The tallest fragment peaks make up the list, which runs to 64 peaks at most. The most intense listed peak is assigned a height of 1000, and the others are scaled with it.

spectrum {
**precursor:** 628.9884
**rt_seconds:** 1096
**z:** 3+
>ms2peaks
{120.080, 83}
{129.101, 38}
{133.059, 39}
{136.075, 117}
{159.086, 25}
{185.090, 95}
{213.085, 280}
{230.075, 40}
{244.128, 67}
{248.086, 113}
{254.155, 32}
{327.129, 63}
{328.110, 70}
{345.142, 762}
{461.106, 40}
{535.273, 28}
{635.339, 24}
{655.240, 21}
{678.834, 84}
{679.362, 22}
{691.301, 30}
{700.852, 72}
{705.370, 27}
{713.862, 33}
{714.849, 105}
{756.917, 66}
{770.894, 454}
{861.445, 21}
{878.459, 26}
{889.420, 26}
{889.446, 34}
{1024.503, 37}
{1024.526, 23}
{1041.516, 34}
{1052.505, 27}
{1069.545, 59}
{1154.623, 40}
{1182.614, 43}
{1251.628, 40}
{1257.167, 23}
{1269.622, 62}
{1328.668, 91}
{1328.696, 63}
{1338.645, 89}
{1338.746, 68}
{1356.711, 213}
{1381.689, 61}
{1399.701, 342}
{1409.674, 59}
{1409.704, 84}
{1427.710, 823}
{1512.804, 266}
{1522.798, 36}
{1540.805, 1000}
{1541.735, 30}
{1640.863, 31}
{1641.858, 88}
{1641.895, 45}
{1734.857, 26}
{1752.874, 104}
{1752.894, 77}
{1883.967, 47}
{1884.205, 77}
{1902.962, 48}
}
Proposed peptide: RPGREYFYISSAIPDN
Confidence in the match: 0.99
Modifications: none | Mass error: +14.2 ppm | Share of listed intensity explained: 81% | Bond coverage: 9 of 15 | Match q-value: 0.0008 | Order taken from the database: R1-P2, G3-Y8
Labelled peaks:
F immonium	120.080
y1	133.059
Y immonium	136.075
internal-PD-CO	185.090
internal-PD	213.085
y2-H2O	230.075
y2	248.086
b2	254.155
y3-H2O	327.129
y3-NH3	328.110
y3	345.142
b8^2+	535.273
b10^2+	635.339
b11^2+	678.834
b12-H2O^2+	705.370
b13^2+	770.894
b7-NH3	889.420
a8	1041.516
b8-NH3	1052.505
b8	1069.545
a9	1154.623
b9	1182.614
b10-H2O	1251.628
b10	1269.622
a11	1328.668
b11-H2O	1338.645
b11	1356.711
a12	1399.701
b12-H2O	1409.704
b12	1427.710
a13	1512.804
b13-H2O	1522.798
b13	1540.805
b15-H2O	1734.857
b15	1752.874

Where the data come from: The sample comes from Homo sapiens. Sample conditions: run type: fraction series; strain: IHW09061; material: HLA-homozygous B lymphoblastoid cells; medium: RPMI with 15% fetal bovine serum and sodium pyruvate; extract: HLA-DQ-bound peptides (SPVL3 antibody affinity eluate); fraction: RP-HPLC fraction 22. Take into account that no protease digestion was applied to these peptides. Acquisition was done on TripleTOF 5600.